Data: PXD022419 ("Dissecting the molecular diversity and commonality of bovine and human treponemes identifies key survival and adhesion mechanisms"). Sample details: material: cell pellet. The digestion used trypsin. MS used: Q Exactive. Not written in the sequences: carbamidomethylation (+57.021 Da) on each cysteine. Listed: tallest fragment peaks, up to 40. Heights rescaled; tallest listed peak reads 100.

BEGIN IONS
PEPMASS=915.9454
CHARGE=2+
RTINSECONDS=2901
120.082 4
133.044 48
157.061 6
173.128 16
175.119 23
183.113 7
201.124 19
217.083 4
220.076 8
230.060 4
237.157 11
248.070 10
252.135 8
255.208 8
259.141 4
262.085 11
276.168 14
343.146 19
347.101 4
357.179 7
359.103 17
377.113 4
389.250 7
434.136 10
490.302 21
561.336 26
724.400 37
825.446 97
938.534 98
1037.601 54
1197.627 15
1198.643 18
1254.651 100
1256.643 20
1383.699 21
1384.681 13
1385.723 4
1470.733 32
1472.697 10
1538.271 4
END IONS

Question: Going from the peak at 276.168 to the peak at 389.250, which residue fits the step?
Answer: Observed difference: 113.082. Matching residue: leucine or isoleucine (L/I). Residue mass: 113.084.

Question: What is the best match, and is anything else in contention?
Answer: VTCSEGCVITYATITR (confidence 99%)

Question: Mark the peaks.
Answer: {"y11": 1254.651, "y8": 938.534, "y7": 825.446, "y9": 1037.601, "immonium C(cam)": 133.044, "y6": 724.400, "y13": 1470.733, "y5": 561.336, "y1": 175.119, "y4": 490.302, "y12": 1383.699, "b2": 201.124, "b3-18": 343.146, "internal CSE-18": 359.103, "a2": 173.128, "y10": 1197.627, "y2": 276.168, "internal TC": 262.085, "internal CSEG": 434.136, "internal CS": 248.070, "internal CS-28": 220.076, "b2-18": 183.113, "y3": 389.250, "y2-17": 259.141, "internal CS-18": 230.060, "internal EGC": 347.101, "internal CSE": 377.113, "internal SE": 217.083}

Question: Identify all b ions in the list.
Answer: b2.

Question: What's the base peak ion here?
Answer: m/z 1254.651 corresponds to y11, i.e. the last 11 residues (GCVITYATITR), charge 1+.

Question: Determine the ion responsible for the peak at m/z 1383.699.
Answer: The m/z 1383.699 peak is y12, meaning the last 12 residues (EGCVITYATITR), charge 1+.